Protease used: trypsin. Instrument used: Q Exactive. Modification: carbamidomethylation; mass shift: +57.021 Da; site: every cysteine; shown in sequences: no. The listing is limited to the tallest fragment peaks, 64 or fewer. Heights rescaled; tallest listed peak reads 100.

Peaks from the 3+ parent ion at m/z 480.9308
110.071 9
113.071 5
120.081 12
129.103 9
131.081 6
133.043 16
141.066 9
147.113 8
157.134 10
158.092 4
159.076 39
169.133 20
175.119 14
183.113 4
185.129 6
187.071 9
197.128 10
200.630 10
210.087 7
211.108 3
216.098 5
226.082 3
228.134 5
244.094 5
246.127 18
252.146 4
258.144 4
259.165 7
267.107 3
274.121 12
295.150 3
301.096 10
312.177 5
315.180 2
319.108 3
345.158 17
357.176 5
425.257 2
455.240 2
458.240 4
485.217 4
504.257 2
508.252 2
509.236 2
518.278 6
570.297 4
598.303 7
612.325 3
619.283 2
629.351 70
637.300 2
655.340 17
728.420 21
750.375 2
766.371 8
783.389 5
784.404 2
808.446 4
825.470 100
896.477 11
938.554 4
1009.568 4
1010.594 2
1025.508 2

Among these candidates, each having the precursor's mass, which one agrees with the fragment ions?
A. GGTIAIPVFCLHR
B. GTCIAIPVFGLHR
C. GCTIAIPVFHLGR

Answer B: GTCIAIPVFGLHR. Tally of matched b and y ions: 4 for A, 10 for B and 7 for C.

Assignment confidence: 99%
Fragment ions:
110.071: H immonium
120.081: F immonium
131.081: a2
133.043: C(cam) immonium
141.066: b2-H2O
157.134: int IA-CO
158.092: y1-NH3
159.076: b2
169.133: int PV-CO
175.119: y1
185.129: int IA
197.128: int PV
246.127: int CI-CO
274.121: int CI
295.150: y2-NH3
301.096: b3-H2O
312.177: y2
315.180: y5^2
319.108: b3
345.158: int CIA
425.257: y3
455.240: int FGLH
458.240: int CIAI
485.217: b5-H2O
598.303: b6-H2O
612.325: y5-NH3
629.351: y5
728.420: y6
808.446: y7-NH3
825.470: y7
938.554: y8